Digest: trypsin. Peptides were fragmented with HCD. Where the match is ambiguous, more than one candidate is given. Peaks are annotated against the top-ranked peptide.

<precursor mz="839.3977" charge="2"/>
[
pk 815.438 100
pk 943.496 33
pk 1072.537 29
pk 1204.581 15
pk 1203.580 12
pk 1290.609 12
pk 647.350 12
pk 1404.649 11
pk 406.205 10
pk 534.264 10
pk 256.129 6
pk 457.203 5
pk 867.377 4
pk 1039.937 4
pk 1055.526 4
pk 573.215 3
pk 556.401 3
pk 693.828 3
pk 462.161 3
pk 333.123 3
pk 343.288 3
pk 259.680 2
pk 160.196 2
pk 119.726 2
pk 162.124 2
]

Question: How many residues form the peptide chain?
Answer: The peptide is 16 residues long.

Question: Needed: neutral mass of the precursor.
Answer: Computed: 1676.781 Da. Method: (m/z − 1.00728) × 2.

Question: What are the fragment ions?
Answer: 406.205 -> y4, 534.264 -> y5, 647.350 -> y6, 815.438 -> y8, 943.496 -> y9, 1072.537 -> y10, 1203.580 -> y11, 1290.609 -> y12, 1404.649 -> y13, 693.828 -> y13-18^2, 256.129 -> b3-18, 457.203 -> b5-18, 333.123 -> internal-NSM, 1204.581 -> y11 M+1

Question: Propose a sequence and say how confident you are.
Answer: SSVNSMEQPALQGSSR, high

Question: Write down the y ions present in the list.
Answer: y4, y5, y6, y8, y9, y10, y11, y12 and y13.

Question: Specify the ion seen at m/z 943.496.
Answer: That's y9 at m/z 943.496, in other words the last 9 residues (QPALQGSSR), charge 1+.

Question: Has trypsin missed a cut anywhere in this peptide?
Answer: No, none.

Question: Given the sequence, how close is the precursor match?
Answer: The calculated m/z equals 839.3967; accordingly, the error equals +1.2 ppm.